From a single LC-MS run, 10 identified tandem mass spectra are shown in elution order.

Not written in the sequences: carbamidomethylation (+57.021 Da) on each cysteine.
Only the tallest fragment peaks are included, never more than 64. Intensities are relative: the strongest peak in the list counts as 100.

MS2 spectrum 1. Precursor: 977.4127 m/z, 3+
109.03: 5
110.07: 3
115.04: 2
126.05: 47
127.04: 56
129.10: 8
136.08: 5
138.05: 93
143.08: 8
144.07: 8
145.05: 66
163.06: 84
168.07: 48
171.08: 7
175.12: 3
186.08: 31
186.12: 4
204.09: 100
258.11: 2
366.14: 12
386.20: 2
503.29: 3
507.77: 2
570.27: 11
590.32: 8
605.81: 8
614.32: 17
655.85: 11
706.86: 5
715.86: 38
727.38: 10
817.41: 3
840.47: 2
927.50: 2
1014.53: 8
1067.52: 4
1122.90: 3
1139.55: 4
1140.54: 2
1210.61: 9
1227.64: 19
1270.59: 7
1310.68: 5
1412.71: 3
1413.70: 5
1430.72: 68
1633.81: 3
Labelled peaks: {"y1 +R": 175.12, "y4 +QIS": 503.29, "y5 +S": 590.32, "y6 +H": 727.38, "y7 +L": 840.47, "y8 +S": 927.50, "y9 +S": 1014.53, "y9^2+": 507.77, "a2": 186.12, "HexNAc fragment oxonium": 138.05, "HexNAc fragment oxonium": 144.07, "HexNAc-2H2O oxonium": 168.07, "HexNAc-H2O oxonium": 186.08, "HexNAc oxonium": 204.09, "HexHexNAc oxonium": 366.14, "Y0^2+": 614.32, "Y1^2+": 715.86, "Y2^2+": 817.41, "Y0": 1227.64, "Y1": 1430.72, "Y2": 1633.81, "H immonium": 110.07}
Proposed sequence: VN[Glycan:HexNAc2Hex8]SSLHSQISR (90%)
Formula: C114H192N20O68; Calculated monoisotopic mass: 2929.2181 Da; Organism: Mus musculus

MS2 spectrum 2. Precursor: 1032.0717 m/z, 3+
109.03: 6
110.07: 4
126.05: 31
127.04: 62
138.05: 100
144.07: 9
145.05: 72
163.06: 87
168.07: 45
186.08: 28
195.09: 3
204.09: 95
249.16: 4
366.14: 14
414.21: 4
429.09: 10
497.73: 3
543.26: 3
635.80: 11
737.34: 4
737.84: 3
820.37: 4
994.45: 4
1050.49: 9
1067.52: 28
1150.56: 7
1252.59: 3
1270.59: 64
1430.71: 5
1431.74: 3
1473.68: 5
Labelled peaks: {"b3 +YIH": 414.21, "b4 +E": 543.26, "b6 +NY": 820.37, "a2": 249.16, "HexNAc fragment oxonium": 138.05, "HexNAc fragment oxonium": 144.07, "HexNAc-2H2O oxonium": 168.07, "HexNAc-H2O oxonium": 186.08, "HexNAc oxonium": 204.09, "HexHexNAc oxonium": 366.14, "Y1^2+": 635.80, "Y2^2+": 737.34, "Y0": 1067.52, "Y1": 1270.59, "Y2": 1473.68, "H immonium": 110.07}
Proposed sequence: YIHEN[Glycan:HexNAc2Hex10]YTK (90%)
Formula: C125H196N14O75; Calculated monoisotopic mass: 3093.1953 Da

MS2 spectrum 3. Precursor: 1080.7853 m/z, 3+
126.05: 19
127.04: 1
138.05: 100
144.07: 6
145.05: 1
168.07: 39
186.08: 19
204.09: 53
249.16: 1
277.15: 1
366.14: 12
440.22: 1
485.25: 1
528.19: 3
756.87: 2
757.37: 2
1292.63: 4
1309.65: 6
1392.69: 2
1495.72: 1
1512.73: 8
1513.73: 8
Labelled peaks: {"y4": 485.25, "y7 +ASN": 757.37, "b2 +YL": 277.15, "b3 +Y": 440.22, "a2": 249.16, "HexNAc fragment oxonium": 138.05, "HexNAc fragment oxonium": 144.07, "HexNAc-2H2O oxonium": 168.07, "HexNAc-H2O oxonium": 186.08, "HexNAc oxonium": 204.09, "HexHexNAc oxonium": 366.14, "Hex2HexNAc oxonium": 528.19, "Y1^2+": 756.87, "Y0": 1309.65, "Y1": 1512.73, "Y1 iso1": 1513.73}
Proposed sequence: YLYLASNHSNK with an N-glycan of about 1931 Da, composition not settled (90%)

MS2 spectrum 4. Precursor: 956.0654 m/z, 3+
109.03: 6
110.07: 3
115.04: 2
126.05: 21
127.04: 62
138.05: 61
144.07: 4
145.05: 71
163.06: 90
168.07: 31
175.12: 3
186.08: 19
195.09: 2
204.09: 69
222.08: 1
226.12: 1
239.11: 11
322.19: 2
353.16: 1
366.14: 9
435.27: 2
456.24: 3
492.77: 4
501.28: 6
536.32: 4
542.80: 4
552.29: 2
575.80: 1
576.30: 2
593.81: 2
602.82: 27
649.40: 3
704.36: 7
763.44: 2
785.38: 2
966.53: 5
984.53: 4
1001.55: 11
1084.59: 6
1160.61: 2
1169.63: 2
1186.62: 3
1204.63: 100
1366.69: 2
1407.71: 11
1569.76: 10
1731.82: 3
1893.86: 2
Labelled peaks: {"y1 +R": 175.12, "y2 +F": 322.19, "y3 +I": 435.27, "y4 +T": 536.32, "y5 +I": 649.40, "y6 +N": 763.44, "b2 +TH": 239.11, "b3 +N": 353.16, "HexNAc fragment oxonium": 138.05, "HexNAc fragment oxonium": 144.07, "HexNAc-2H2O oxonium": 168.07, "HexNAc-H2O oxonium": 186.08, "HexNAc oxonium": 204.09, "HexHexNAc oxonium": 366.14, "Y0^2+": 501.28, "Y1^2+": 602.82, "Y2^2+": 704.36, "Y3^2+": 785.38, "Y0": 1001.55, "Y1": 1204.63, "Y2": 1407.71, "Y3": 1569.76, "Y4": 1731.82, "Y5": 1893.86, "H immonium": 110.07}
Proposed sequence: THN[Glycan:HexNAc2Hex9]ITIFR (90%)
Formula: C115H188N16O67; Calculated monoisotopic mass: 2865.1796 Da

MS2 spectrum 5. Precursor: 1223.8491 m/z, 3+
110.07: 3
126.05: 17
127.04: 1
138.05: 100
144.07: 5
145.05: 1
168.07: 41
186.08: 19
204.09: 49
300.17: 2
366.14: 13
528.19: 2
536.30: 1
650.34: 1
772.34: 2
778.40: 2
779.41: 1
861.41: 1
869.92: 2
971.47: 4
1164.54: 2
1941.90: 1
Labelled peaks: {"b2 +LW": 300.17, "b4 +VH": 536.30, "b5 +N": 650.34, "b7 +GA": 778.40, "HexNAc fragment oxonium": 138.05, "HexNAc fragment oxonium": 144.07, "HexNAc-2H2O oxonium": 168.07, "HexNAc-H2O oxonium": 186.08, "HexNAc oxonium": 204.09, "HexHexNAc oxonium": 366.14, "Hex2HexNAc oxonium": 528.19, "Y0^2+": 869.92, "Y1^2+": 971.47, "Y1": 1941.90, "H immonium": 110.07}
Proposed sequence: LWVHNGAPVNASASCR carrying about 1931 Da of N-glycan of unsettled composition (90%)

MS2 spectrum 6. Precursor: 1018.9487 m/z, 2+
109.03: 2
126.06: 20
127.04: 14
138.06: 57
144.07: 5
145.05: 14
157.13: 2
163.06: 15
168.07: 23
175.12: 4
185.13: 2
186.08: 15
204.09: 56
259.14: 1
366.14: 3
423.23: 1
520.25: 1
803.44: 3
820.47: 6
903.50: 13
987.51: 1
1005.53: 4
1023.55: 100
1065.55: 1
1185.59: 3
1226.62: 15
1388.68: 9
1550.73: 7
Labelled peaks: {"y1 +R": 175.12, "y3 +FT": 423.23, "b2 +AL": 185.13, "y2-NH3": 259.14, "y4-NH3": 520.25, "a2": 157.13, "HexNAc fragment oxonium": 138.06, "HexNAc fragment oxonium": 144.07, "HexNAc-2H2O oxonium": 168.07, "HexNAc-H2O oxonium": 186.08, "HexNAc oxonium": 204.09, "HexHexNAc oxonium": 366.14, "Y0": 820.47, "Y1": 1023.55, "Y2": 1226.62, "Y3": 1388.68, "Y4": 1550.73}
Proposed sequence: ALVN[Glycan:HexNAc2Hex5]FTR (90%)
Formula: C83H137N13O45; Calculated monoisotopic mass: 2035.8832 Da; Organism: Mus musculus

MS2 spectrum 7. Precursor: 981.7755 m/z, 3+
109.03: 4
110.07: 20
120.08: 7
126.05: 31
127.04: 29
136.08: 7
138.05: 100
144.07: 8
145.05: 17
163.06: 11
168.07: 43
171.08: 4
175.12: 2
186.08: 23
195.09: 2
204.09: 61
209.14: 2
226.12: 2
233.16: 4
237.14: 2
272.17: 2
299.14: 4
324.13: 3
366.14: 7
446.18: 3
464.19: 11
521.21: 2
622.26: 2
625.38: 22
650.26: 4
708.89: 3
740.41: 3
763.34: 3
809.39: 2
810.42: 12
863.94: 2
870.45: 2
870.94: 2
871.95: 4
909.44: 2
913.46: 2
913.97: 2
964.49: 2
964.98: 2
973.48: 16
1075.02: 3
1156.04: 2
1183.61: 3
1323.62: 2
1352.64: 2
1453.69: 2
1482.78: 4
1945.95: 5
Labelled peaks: {"y12^2+": 708.89, "b3 +YYH": 464.19, "b4 +G": 521.21, "b5 +E": 650.26, "b6 +L": 763.34, "b3-H2O": 446.18, "a2": 299.14, "a5": 622.26, "HexNAc fragment oxonium": 138.05, "HexNAc fragment oxonium": 144.07, "HexNAc-2H2O oxonium": 168.07, "HexNAc-H2O oxonium": 186.08, "HexNAc oxonium": 204.09, "HexHexNAc oxonium": 366.14, "Y0^2+": 871.95, "Y1^2+": 973.48, "Y2^2+": 1075.02, "Y3^2+": 1156.04, "Y1": 1945.95, "HG internal": 195.09, "HGE internal": 324.13, "H immonium": 110.07, "Y immonium": 136.08}
Proposed sequence: YYHGELSYLNVTRK, glycosylated (about 1200 Da of glycan, composition uncertain) (90%)

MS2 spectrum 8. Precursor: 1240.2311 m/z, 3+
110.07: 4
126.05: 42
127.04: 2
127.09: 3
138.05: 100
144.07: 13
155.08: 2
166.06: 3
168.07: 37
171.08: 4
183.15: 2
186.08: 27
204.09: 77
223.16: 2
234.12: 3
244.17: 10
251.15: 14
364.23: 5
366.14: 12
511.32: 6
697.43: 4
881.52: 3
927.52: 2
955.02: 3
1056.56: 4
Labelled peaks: {"y2 +PK": 244.17, "y5 +GPL": 511.32, "y7 +SV": 697.43, "y9 +TE": 927.52, "b2 +LH": 251.15, "b3 +I": 364.23, "a2": 223.16, "HexNAc fragment oxonium": 138.05, "HexNAc fragment oxonium": 144.07, "HexNAc-2H2O oxonium": 168.07, "HexNAc-H2O oxonium": 186.08, "HexNAc oxonium": 204.09, "HexHexNAc oxonium": 366.14, "Y0^2+": 955.02, "Y1^2+": 1056.56, "GP-CO internal": 127.09, "GP internal": 155.08, "H immonium": 110.07}
Proposed sequence: LHINYNNLTESVGPLPK with an N-glycan of about 1810 Da, composition not settled (90%)

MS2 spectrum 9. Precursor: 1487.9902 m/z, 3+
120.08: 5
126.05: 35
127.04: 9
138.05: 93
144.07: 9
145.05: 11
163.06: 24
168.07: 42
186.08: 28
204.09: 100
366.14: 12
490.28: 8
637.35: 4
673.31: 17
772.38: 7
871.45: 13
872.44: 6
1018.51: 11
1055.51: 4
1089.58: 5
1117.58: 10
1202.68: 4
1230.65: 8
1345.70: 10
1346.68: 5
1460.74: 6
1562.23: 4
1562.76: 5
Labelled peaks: {"y4": 490.28, "y5 +F": 637.35, "b6": 673.31, "b7 +V": 772.38, "b8 +V": 871.45, "b9 +F": 1018.51, "b10 +V": 1117.58, "b11 +I": 1230.65, "b12 +D": 1345.70, "y9-NH3": 1055.51, "a10": 1089.58, "HexNAc fragment oxonium": 138.05, "HexNAc fragment oxonium": 144.07, "HexNAc-2H2O oxonium": 168.07, "HexNAc-H2O oxonium": 186.08, "HexNAc oxonium": 204.09, "HexHexNAc oxonium": 366.14, "Y0^2+": 1460.74, "Y1^2+": 1562.23, "F immonium": 120.08}
Proposed sequence: RCGALDVVFVIDSSESIGYTN[Glycan:HexNAc2Hex7]FTLEK at M+1 (90%)
Formula: C187H298N34O88S; Calculated monoisotopic mass: 4459.9609 Da; Organism: Mus musculus

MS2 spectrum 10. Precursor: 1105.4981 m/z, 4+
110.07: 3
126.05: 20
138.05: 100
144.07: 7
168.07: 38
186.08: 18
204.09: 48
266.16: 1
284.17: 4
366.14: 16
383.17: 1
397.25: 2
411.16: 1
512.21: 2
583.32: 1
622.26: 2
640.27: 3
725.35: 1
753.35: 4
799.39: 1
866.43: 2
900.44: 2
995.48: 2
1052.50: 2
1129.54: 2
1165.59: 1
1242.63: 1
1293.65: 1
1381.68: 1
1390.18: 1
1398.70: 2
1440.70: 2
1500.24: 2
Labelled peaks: {"y2 +HK": 284.17, "y3 +I": 397.25, "y5 +AD": 583.32, "y7 +SE": 799.39, "y8 +T": 900.44, "y10 +TQ": 1129.54, "y11 +L": 1242.63, "b4": 411.16, "b5 +T": 512.21, "b6 +Q": 640.27, "b7 +I": 753.35, "b8 +L": 866.43, "b9 +E": 995.48, "b10 +G": 1052.50, "b11 +L": 1165.59, "b12 +Q": 1293.65, "b13 +F": 1440.70, "y2-H2O": 266.16, "b6-H2O": 622.26, "a4": 383.17, "HexNAc fragment oxonium": 138.05, "HexNAc fragment oxonium": 144.07, "HexNAc-2H2O oxonium": 168.07, "HexNAc-H2O oxonium": 186.08, "HexNAc oxonium": 204.09, "HexHexNAc oxonium": 366.14, "Y0^2+": 1398.70, "Y1^2+": 1500.24, "H immonium": 110.07}
Proposed sequence: GDTHTQILEGLQFN[Glycan:HexNAc4Hex5]LTQTSEADIHK (90%)
Formula: C182H292N38O88; Calculated monoisotopic mass: 4417.9542 Da

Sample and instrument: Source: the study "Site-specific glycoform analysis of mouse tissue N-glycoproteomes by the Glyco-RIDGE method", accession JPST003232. The sample was obtained from Mus musculus. Tissue proteins digested, glycopeptides enriched and desialylated (sialidase), optionally fractionated on ODS; analysed on monolithic column nanoLC with LTQ Orbitrap Velos, data-dependent HCD. Conditions of this sample: material: stomach. Cleaved with trypsin. The instrument used was LTQ Orbitrap Velos.